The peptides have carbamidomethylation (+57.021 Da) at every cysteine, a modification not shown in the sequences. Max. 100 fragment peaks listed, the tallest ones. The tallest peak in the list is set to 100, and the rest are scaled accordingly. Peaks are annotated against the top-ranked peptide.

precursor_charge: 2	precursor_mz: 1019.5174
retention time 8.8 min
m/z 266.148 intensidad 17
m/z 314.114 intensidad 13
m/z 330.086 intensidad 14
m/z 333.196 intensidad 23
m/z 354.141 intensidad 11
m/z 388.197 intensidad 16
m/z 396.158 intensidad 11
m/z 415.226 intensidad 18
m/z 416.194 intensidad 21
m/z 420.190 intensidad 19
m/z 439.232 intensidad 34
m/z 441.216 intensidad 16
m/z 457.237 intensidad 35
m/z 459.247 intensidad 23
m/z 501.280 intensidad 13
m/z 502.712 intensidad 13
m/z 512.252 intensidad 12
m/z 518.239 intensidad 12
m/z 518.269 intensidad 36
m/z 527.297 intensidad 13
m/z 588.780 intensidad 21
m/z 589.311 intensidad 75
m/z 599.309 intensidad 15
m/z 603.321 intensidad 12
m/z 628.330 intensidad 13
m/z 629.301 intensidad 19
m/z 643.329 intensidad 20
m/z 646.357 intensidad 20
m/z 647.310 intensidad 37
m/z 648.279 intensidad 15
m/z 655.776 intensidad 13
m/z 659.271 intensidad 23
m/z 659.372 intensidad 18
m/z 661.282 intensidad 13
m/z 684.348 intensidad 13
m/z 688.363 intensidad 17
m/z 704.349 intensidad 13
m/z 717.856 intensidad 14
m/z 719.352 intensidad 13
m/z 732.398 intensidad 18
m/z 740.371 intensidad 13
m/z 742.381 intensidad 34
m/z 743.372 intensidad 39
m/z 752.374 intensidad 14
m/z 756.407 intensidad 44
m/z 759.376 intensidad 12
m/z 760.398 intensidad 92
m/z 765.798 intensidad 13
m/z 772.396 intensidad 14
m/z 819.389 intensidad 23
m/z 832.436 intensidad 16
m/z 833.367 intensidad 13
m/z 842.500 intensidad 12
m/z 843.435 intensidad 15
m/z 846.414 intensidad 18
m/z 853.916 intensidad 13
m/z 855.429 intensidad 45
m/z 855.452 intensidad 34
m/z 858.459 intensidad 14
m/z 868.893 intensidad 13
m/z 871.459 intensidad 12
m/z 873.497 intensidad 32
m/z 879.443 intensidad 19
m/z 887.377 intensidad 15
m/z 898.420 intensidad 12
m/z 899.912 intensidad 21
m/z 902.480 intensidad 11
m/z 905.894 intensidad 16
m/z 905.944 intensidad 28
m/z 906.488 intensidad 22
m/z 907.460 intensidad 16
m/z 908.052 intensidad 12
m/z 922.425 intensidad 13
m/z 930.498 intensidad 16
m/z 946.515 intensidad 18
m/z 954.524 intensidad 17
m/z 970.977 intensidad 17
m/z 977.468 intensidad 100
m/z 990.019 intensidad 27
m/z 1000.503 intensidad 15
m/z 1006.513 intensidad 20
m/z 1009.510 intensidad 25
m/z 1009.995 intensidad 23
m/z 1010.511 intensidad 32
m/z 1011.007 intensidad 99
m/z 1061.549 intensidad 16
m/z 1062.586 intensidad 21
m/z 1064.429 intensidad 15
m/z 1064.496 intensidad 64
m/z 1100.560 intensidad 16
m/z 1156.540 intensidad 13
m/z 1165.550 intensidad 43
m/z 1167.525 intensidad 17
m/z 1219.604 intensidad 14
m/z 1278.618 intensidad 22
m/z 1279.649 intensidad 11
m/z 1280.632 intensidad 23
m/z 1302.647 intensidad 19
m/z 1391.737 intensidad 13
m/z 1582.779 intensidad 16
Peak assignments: 333.20: y2 +WK | 518.27: y4 +NA | 589.31: y5 +A | 819.39: y7 +TE | 977.47: y9 +GT | 1064.50: y10 +S | 1165.55: y11 +T | 1278.62: y12 +L | 1391.74: y13 +L | 855.43: y15^2 +QW(kyn) | 905.94: y16^2 +T | 457.24: b4 | 647.31: b5 +W(kyn) | 760.40: b6 +L | 873.50: b7 +L | 1061.55: b9 +TS | 846.41: y15-18^2 | 439.23: b4-18 | 629.30: b5-18 | 742.38: b6-18 | 743.37: b6-17 | 1100.56: b10-18 | 1302.65: b12-18 | 732.40: a6 | 1010.51: p-18^2 | 1011.01: p-17^2
Interpretation: INTQW(kyn)LLTSGTTEANAWK
Confidence: probable, 90%
Formula: C90H140N24O30 | Theoretical neutral mass: 2037.0167 Da | Precursor mass error: +1.7 ppm | Bond coverage: 12 of 17 | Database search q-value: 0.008 | Organism: Streptomyces avidinii | Observed mass: 2037.020 Da

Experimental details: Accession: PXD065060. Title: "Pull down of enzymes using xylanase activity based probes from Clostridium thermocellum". The sample was sourced from Acetivibrio thermocellus DSM 2360. Conditions of this sample: strain: DSM 2360; material: secretome; medium: MTC medium with cellobiose. The proteins had been digested by trypsin. Acquisition instrument: timsTOF HT.